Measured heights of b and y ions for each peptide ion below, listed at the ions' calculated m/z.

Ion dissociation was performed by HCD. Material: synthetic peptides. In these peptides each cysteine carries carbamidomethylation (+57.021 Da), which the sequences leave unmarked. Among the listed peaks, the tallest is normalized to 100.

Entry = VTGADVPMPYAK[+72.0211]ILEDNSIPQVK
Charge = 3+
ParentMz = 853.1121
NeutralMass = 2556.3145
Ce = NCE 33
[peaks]
#1 147.1128 [14] <y1>
#2 201.1234 [12] <b2>
#3 246.1812 [14] <y2>
#4 258.1448 [8] <b3>
#5 329.1819 [6] <b4>
#6 374.2398 [4] <y3>
#7 444.2089 [23] <b5>
#8 471.2926 [100] <y4>
#9 543.2773 [11] <b6>
#10 584.3766 [5] <y5>
#11 771.3705 [10] <b8>
#12 785.4516 [3] <y7>
#13 845.4565 [3] <y14++>
#14 900.4785 [6] <y8>
#15 1029.5211 [13] <y9>
#16 1142.6052 [16] <y10>
#17 1255.6892 [7] <y11>
END

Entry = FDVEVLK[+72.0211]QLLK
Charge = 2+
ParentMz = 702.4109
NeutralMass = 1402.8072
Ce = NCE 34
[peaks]
#1 147.1128 [42] <y1>
#2 260.1969 [21] <y2>
#3 263.1026 [100] <b2>
#4 362.1711 [46] <b3>
#5 373.2809 [24] <y3>
#6 491.2137 [37] <b4>
#7 501.3395 [33] <y4>
#8 590.2820 [12] <b5>
#9 701.4556 [64] <y5>
#10 814.5397 [76] <y6>
#11 913.6081 [71] <y7>
#12 1042.6506 [62] <y8>
#13 1141.7191 [17] <y9>
#14 1256.7460 [16] <y10>
END

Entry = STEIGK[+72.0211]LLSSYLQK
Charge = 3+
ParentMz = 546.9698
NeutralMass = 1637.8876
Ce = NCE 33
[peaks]
#1 147.1128 [11] <y1>
#2 189.0870 [15] <b2>
#3 275.1714 [19] <y2>
#4 318.1296 [21] <b3>
#5 344.6792 [6] <b6++>
#6 388.2554 [21] <y3>
#7 431.2137 [12] <b4>
#8 488.2351 [8] <b5>
#9 551.3188 [17] <y4>
#10 638.3508 [29] <y5>
#11 688.3512 [21] <b6>
#12 725.3828 [100] <y6>
#13 801.4352 [6] <b7>
#14 838.4669 [45] <y7>
#15 951.5510 [19] <y8>
#16 1208.6885 [5] <y10>
END

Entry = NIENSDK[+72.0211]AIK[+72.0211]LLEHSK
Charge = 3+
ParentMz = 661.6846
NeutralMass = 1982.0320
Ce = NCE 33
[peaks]
#1 147.1128 [14] <y1>
#2 228.1343 [38] <b2>
#3 234.1448 [21] <y2>
#4 357.1768 [11] <b3>
#5 363.7109 [2] <y6++>
#6 371.2037 [43] <y3>
#7 463.7689 [6] <y7++>
#8 471.2198 [2] <b4>
#9 500.2463 [35] <y4>
#10 520.3110 [4] <y8++>
#11 555.8295 [2] <y9++>
#12 613.3304 [50] <y5>
#13 655.8876 [11] <y10++>
#14 713.4010 [7] <y11++>
#15 726.4145 [58] <y6>
#16 756.9171 [15] <y12++>
#17 813.9385 [12] <y13++>
#18 878.4598 [13] <y14++>
#19 926.5306 [100] <y7>
#20 1039.6146 [60] <y8>
#21 1110.6517 [68] <y9>
#22 1310.7678 [16] <y10>
#23 1425.7948 [9] <y11>
#24 1512.8268 [7] <y12>
END

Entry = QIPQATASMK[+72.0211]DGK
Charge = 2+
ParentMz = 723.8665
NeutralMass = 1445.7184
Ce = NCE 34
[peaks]
#1 147.1128 [3] <y1>
#2 204.1343 [16] <y2>
#3 242.1499 [17] <b2>
#4 319.1612 [13] <y3>
#5 339.2027 [2] <b3>
#6 519.2773 [16] <y4>
#7 603.2952 [51] <y11++>
#8 650.3178 [13] <y5>
#9 737.3498 [28] <y6>
#10 808.3869 [23] <y7>
#11 909.4346 [42] <y8>
#12 980.4717 [70] <y9>
#13 1108.5303 [17] <y10>
#14 1205.5830 [100] <y11>
END

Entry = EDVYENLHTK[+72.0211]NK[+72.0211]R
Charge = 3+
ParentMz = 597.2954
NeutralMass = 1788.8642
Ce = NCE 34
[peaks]
#1 175.1190 [47] <y1>
#2 245.0768 [54] <b2>
#3 344.1452 [6] <b3>
#4 375.2350 [9] <y2>
#5 464.2540 [55] <y6++>
#6 489.2780 [18] <y3>
#7 520.7960 [14] <y7++>
#8 577.8174 [36] <y8++>
#9 642.3387 [58] <y9++>
#10 689.3940 [36] <y4>
#11 723.8704 [97] <y10++>
#12 773.4046 [15] <y11++>
#13 790.4418 [100] <y5>
#14 808.3835 [46] <b12++>
#15 830.9181 [4] <y12++>
#16 927.5007 [78] <y6>
#17 1040.5847 [15] <y7>
#18 1154.6277 [10] <y8>
#19 1283.6703 [5] <y9>
END